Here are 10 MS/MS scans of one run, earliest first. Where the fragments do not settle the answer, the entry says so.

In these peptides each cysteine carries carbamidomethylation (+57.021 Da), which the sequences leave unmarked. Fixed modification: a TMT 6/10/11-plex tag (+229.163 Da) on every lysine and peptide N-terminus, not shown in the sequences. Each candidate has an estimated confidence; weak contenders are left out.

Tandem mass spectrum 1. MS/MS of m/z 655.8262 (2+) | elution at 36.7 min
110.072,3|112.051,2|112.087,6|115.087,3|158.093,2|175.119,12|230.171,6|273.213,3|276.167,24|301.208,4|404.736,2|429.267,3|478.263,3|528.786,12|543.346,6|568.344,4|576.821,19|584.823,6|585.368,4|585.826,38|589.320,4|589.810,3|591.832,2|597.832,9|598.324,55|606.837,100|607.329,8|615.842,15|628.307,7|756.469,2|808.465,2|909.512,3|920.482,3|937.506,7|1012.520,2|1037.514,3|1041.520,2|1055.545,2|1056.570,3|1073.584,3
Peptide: AQRPGS[Phospho]ETR, probability 0.99
Ion assignments: 175.12 y1; 276.17 y2; 301.21 b1; 429.27 b2; 585.37 b3; 158.09 y1-17; 628.31 y6-98; 568.34 b3-17; 808.47 b6-98; 404.74 b6-98^2; 937.51 b7-98; 273.21 a1; 606.84 precursor-98^2; 112.09 R-17 immonium; 230.17 cleaved tag

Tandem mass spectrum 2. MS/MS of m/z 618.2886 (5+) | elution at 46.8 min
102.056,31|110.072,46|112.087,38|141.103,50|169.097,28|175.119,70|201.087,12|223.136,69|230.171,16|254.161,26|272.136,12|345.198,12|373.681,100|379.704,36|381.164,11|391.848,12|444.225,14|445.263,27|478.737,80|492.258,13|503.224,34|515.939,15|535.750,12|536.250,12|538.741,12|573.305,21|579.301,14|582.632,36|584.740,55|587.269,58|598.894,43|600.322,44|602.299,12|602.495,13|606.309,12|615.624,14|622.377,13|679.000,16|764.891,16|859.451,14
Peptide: DGAERES[Phospho]PRPPAAAEAPAGSDGEDGGRR, probability 0.90
Ion assignments: 175.12 y1; 445.26 y4; 223.14 y4^2; 373.68 y7^2; 503.22 y10^2; 538.74 y11^2; 587.27 y12^2; 391.85 y12^3; 345.20 b1; 602.30 b4; 379.70 b5^2; 444.23 b6^2; 272.14 y5-17^2; 478.74 b7-98^2; 141.10 int(PA-28); 169.10 int(PA); 201.09 int(AE); 254.16 int(PR); 102.06 E immonium; 112.09 R-17 immonium; 230.17 cleaved tag

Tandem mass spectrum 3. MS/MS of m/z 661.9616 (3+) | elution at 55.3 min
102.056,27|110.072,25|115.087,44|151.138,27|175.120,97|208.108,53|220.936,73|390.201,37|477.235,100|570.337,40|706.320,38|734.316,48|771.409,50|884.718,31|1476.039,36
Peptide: CSPCSS[Phospho]PQNSPGLQR, probability 0.80; or CSPCS[Phospho]SPQNSPGLQR, probability 0.10
Ion assignments, assuming the first: 175.12 y1; 570.34 y5; 771.41 y7; 390.20 b1; 477.24 b2; 734.32 b4; 706.32 a4

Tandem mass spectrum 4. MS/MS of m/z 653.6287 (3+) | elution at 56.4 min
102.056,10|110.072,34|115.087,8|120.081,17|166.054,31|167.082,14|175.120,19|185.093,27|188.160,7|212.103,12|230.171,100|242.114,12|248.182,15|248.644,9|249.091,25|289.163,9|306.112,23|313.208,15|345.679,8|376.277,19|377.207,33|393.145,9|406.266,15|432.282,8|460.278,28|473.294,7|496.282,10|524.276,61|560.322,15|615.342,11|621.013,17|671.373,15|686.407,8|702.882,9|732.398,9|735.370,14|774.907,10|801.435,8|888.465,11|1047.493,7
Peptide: M[Oxidation]FPNSSSDKSGT[Phospho]M[Oxidation], probability 0.50; or M[Oxidation]FPNSSS[Phospho]DKSGTM[Oxidation], probability 0.15; or M[Oxidation]FPNSS[Phospho]SDKSGTM[Oxidation], probability 0.15; or M[Oxidation]FPNSSSDKS[Phospho]GTM[Oxidation], probability 0.10
Ion assignments, assuming the first: 166.05 y1; 377.21 b1; 524.28 b2; 735.37 b4; 102.06 y1-64; 249.09 y2-98; 306.11 y3-98; 393.15 y4-98; 460.28 b2-64; 671.37 b4-64; 1047.49 b8-64; 496.28 a2; 560.32 int(SDK); 120.08 F immonium; 230.17 cleaved tag

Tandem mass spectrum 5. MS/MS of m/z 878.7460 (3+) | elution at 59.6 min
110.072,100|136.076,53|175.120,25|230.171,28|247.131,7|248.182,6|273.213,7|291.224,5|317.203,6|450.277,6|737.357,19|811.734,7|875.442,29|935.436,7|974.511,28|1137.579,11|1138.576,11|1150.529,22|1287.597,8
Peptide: SGAASTGGGVYLHS[Phospho]QSQPSSQYR, probability 0.45; or SGAASTGGGVYLHSQS[Phospho]QPSSQYR, probability 0.35
Ion assignments, assuming the first: 175.12 y1; 737.36 y6; 317.20 b1; 875.44 b9; 974.51 b10; 1137.58 b11; 110.07 H immonium; 136.08 Y immonium; 230.17 cleaved tag; 1138.58 b11+i

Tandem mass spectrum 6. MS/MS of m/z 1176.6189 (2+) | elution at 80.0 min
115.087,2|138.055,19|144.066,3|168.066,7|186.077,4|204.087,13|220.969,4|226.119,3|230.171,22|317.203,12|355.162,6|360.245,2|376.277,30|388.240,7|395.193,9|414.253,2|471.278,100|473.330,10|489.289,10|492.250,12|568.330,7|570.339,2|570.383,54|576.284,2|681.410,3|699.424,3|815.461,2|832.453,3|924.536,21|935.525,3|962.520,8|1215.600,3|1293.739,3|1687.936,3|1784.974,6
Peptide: SAT[Phospho]PPPAEPASLPQEPPK, probability 0.75; or SATPPPAEPAS[Phospho]LPQEPPK, probability 0.20
Ion assignments, assuming the first: 376.28 y1; 473.33 y2; 570.38 y3; 699.42 y4; 924.54 y6; 317.20 b1; 388.24 b2; 681.41 y4-18; 471.28 b3-98; 568.33 b4-98; 962.52 b8-98; 360.25 a2; 226.12 int(PQ); 355.16 int(PQE); 395.19 int(PPAE); 492.25 int(PPPAE); 230.17 cleaved tag

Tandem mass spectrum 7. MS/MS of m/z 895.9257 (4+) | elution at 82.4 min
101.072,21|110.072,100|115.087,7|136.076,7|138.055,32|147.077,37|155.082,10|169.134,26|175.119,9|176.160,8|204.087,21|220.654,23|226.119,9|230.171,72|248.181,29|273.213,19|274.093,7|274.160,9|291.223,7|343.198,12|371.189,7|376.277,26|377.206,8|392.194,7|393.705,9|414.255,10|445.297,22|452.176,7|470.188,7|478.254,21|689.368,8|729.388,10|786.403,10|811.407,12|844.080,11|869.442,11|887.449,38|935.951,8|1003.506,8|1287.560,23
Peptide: M[Oxidation]TPPGGTLPGAEDVYGGSRDTPPHHGVQT[Phospho]PVQ, probability 0.40; or M[Oxidation]TPPGGTLPGAEDVY[Phospho]GGSRDTPPHHGVQTPVQ, probability 0.10; or M[Oxidation]TPPGGTLPGAEDVYGGSRDT[Phospho]PPHHGVQTPVQ, probability 0.05; or M[Oxidation]TPPGGTLPGAEDVYGGS[Phospho]RDTPPHHGVQTPVQ, probability 0.05
Ion assignments, assuming the first: 147.08 y1; 343.20 y3; 377.21 b1; 478.25 b2; 729.39 b5; 786.40 b6; 887.45 b7; 414.26 b2-64; 869.44 b7-18; 226.12 int(PGA); 470.19 int(PGAED); 101.07 Q immonium; 110.07 H immonium; 136.08 Y immonium; 230.17 cleaved tag

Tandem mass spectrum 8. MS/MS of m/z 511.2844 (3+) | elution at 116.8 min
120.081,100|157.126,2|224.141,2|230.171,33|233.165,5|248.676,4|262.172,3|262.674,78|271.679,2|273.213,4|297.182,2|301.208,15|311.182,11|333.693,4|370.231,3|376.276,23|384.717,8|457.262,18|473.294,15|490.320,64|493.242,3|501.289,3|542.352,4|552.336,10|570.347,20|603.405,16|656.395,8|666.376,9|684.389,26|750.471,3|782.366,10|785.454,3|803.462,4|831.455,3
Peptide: ASS[Phospho]LNFLNK, probability 0.50; or AS[Phospho]SLNFLNK, probability 0.50
Ion assignments, assuming the first: 376.28 y1; 490.32 y2; 603.41 y3; 750.47 y4; 301.21 b1; 782.37 b5; 473.29 y2-17; 370.23 b2-18; 457.26 b3-98; 570.35 b4-98; 684.39 b5-98; 831.46 b6-98; 273.21 a1; 120.08 F immonium; 230.17 cleaved tag

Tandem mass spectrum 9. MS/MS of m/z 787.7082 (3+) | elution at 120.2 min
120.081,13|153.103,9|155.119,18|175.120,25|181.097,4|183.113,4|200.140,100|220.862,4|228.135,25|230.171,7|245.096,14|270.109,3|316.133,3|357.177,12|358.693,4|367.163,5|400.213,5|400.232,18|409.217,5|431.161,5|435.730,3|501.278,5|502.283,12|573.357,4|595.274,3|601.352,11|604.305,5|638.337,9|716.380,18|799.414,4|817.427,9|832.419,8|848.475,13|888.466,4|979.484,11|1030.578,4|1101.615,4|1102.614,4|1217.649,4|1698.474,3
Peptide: LSNGDTYEGSY[Phospho]EFGKR, probability 0.50; or LSNGDTYEGS[Phospho]YEFGKR, probability 0.25; or LSNGDTY[Phospho]EGSYEFGKR, probability 0.15
Ion assignments, assuming the first: 175.12 y1; 601.35 b4; 716.38 b5; 817.43 b6; 848.48 y5-17; 799.41 b6-18; 573.36 a4; 120.08 F immonium; 230.17 cleaved tag

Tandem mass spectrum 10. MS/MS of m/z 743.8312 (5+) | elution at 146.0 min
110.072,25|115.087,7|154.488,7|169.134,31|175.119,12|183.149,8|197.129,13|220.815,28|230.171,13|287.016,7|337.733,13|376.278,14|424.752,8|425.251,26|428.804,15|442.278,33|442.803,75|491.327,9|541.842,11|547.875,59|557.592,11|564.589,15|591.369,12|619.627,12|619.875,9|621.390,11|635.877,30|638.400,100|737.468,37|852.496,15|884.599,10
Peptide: SKPIPIM[Oxidation]PAS[Phospho]PQKGHAVNLLDVPVPVAR, probability 0.90
Ion assignments: 175.12 y1; 442.28 y4; 638.40 y6; 737.47 y7; 852.50 y8; 337.73 b2^2; 884.60 b4; 442.80 b4^2; 491.33 b5^2; 547.88 b6^2; 621.39 b7^2; 425.25 y4-17; 169.13 int(VP-28); 197.13 int(VP); 110.07 H immonium; 230.17 cleaved tag

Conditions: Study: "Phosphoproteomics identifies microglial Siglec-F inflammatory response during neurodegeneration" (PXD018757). Sample origin: Mus musculus. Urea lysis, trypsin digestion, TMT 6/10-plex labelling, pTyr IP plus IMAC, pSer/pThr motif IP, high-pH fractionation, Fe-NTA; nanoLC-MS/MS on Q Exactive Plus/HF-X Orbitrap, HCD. Conditions of this sample: method: TMT labelled, phosphopeptide enrichment, LC-MS/MS. Digest: trypsin. Precursors were fragmented using HCD.